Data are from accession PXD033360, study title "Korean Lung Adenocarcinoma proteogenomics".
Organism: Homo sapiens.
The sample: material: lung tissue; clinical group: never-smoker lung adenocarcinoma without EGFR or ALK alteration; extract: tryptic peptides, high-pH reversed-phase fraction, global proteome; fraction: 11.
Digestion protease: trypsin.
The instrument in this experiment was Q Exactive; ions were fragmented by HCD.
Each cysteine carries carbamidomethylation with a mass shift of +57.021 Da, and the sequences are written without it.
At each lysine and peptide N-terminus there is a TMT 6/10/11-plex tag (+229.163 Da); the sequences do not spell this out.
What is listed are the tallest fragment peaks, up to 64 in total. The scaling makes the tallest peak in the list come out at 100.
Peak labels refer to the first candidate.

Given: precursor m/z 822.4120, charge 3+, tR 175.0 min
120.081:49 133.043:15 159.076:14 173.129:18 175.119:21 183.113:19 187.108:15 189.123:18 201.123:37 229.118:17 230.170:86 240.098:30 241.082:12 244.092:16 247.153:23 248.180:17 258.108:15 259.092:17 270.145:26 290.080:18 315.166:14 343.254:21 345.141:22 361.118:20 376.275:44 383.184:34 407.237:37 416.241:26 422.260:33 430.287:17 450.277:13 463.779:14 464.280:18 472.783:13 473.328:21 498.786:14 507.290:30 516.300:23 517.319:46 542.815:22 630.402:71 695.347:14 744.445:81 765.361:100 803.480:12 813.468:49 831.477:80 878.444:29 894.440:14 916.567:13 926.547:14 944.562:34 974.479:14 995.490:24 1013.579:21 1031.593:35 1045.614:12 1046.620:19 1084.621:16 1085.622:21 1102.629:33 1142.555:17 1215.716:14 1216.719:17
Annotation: 133.043 immonium C(cam), 189.123 y2, 230.170 intact tag, 244.092 internal GAD, 315.166 internal SIN, 343.254 b1, 345.141 internal TGAD, 361.118 internal CEA, 430.287 b2, 517.319 b3, 630.402 b4, 744.445 b5, 803.480 a6, 813.468 b6-18, 831.477 b6, 916.567 a7, 926.547 b7-18, 944.562 b7, 1013.579 b8-18, 1031.593 b8, 1084.621 b9-18, 1102.629 b9, 1215.716 b10, 1216.719 b10 iso1
Plausible peptides:
1) ISSINSISALCEATGADVEEVA, high, 99%
Elemental formula: C100[13C]4H174N25[15N]O40S | Monoisotopic mass: 2464.2206 Da | Explained intensity: 44% | Cleavages seen: 11 of 21 | Observed mass: 2464.214 Da | Cleavage: one end was not made by the enzyme | Order not shown by the fragments: C11-E20, V21-A22